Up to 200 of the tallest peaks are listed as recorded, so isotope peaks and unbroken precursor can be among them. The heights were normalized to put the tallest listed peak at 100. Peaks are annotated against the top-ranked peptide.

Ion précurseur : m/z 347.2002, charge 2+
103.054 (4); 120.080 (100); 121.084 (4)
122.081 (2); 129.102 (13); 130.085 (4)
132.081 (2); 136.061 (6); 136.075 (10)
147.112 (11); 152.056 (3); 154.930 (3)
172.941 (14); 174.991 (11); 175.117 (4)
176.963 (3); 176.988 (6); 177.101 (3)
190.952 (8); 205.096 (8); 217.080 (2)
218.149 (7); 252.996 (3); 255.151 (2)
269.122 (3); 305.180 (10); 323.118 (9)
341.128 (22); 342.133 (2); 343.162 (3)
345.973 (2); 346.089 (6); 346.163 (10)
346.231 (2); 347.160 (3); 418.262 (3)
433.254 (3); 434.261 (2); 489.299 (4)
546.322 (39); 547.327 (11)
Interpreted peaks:
y1: 147.112
y2: 218.149
y3: 305.180
y4: 418.262
y5: 489.299
y6: 546.322
b2: 205.096
y1-18: 129.102
y1-17: 130.085
a2: 177.101
Imm-F: 120.080
Imm-F M+1: 121.084
y6 M+1: 547.327
Rank 1: FGALSAK [0.99]
Mods: none; Elemental formula: C32H52N8O9; Calculated monoisotopic mass: 692.3857 Da; Precursor mass error: +0.2 ppm; Intensity explained: 59%; Bonds covered: 6 of 6; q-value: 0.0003; Order not shown by the fragments: none

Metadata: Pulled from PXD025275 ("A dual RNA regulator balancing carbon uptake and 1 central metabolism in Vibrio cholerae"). Organism(s): Vibrio cholerae O1 biovar El Tor str. N16961. Cleavage enzyme: trypsin. For these measurements the instrument was Q Exactive Plus and fragmentation was done by HCD.